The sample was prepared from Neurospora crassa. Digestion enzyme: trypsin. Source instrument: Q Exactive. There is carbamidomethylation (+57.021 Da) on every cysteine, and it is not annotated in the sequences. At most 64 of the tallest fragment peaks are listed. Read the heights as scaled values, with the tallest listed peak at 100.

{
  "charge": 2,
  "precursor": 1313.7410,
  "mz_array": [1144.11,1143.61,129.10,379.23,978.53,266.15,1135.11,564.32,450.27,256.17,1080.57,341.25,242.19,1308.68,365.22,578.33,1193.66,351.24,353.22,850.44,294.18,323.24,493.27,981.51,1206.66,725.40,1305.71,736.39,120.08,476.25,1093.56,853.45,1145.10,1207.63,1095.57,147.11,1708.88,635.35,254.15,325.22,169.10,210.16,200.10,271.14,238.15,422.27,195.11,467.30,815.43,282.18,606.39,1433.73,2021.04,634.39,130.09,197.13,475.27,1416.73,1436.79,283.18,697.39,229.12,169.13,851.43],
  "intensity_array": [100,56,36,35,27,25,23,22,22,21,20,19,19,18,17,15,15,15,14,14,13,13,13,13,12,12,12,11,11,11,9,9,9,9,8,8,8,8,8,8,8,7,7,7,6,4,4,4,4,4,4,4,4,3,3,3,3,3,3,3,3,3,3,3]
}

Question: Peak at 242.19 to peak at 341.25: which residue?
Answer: Between the peaks lies a gap of 99.06, matching valine (V), for which the residue mass is 99.07.

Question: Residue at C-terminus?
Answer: K, lysine.

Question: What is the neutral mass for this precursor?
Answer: 2625.467 Da, i.e. (m/z − 1.00728) × 2.

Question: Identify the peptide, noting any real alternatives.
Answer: LKVPPALAQFQQVLDKNTAAQAFK - 0.99

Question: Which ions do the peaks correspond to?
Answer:
  120.08 imm F
  129.10 y1-H2O
  130.09 y1-NH3
  147.11 y1
  169.10 int(PA)
  195.11 int(PP)
  197.13 int(VP)
  200.10 int(AQ)
  229.12 int(LD)
  242.19 b2
  256.17 int(ALA)
  266.15 int(PPA)
  271.14 int(AAQ)
  282.18 int(PAL)
  294.18 y2
  323.24 b3-H2O
  325.22 int(KVP)
  341.25 b3
  353.22 int(PALA)
  365.22 y3
  379.23 int(PPAL)
  422.27 int(KVPP)
  450.27 int(PPALA)
  475.27 y4-H2O
  476.25 y4-NH3
  493.27 y4
  564.32 y5
  578.33 int(PPALAQ)
  606.39 b6
  635.35 y6
  736.39 y7
  850.44 y8
  978.53 y9
  1093.56 y10
  1135.11 y21-NH3 2+
  1143.61 y21 2+
  1144.11 y21 2+ iso1
  1206.66 y11
  1305.71 y12
  1416.73 y13-NH3
  1708.88 y15

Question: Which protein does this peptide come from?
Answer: 60S ribosomal protein L8 (NCU04779, Q7S630), residues 21 to 44.

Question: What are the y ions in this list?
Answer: y1, y2, y3, y4, y5, y6, y7, y8, y9, y10, y11, y12, y15 and y21.

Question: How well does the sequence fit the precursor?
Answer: m/z (calc) = 1313.7394; error = +1.2 ppm.

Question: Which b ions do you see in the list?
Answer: b2, b3 and b6.